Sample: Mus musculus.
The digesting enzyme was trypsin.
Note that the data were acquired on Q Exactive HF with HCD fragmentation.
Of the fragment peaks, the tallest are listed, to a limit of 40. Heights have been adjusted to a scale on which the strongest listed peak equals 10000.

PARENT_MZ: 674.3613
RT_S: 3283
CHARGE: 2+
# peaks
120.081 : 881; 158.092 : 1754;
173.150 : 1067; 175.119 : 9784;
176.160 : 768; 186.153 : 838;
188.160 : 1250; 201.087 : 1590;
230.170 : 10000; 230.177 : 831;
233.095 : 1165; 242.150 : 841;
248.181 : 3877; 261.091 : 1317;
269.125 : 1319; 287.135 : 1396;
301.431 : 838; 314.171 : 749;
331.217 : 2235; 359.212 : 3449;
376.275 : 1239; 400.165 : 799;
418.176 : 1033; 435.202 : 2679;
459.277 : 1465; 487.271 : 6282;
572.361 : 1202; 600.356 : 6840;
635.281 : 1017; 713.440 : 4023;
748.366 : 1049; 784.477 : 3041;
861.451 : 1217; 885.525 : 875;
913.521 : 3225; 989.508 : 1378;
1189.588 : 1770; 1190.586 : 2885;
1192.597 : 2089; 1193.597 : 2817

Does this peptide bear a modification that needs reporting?
Yes - a TMT 6/10/11-plex tag on the N-terminus.

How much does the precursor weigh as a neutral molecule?
Multiplying (m/z − 1.00728) by 2 gives a neutral mass of 1346.708 Da.

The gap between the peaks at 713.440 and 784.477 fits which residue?
Delta = 71.037; match: alanine (A) (residue mass 71.037).

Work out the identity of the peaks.
y1-NH3 158.092
y1 175.119
AE internal 201.087
cleaved tag 230.170
EM-CO internal 233.095
QL internal 242.150
EM internal 261.091
y2-NH3 287.135
LAE internal 314.171
a1 331.217
b1 359.212
y3-NH3 418.176
y3 435.202
a2 459.277
b2 487.271
a3 572.361
b3 600.356
y5 635.281
b4 713.440
y6 748.366
b5 784.477
y7 861.451
a6 885.525
b6 913.521
y8 989.508

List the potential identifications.
[TMT6plex]-EQLLAEMER - 0.99

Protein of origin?
Liprin-alpha-3 (Ppfia3, P60469), residues 481 to 489.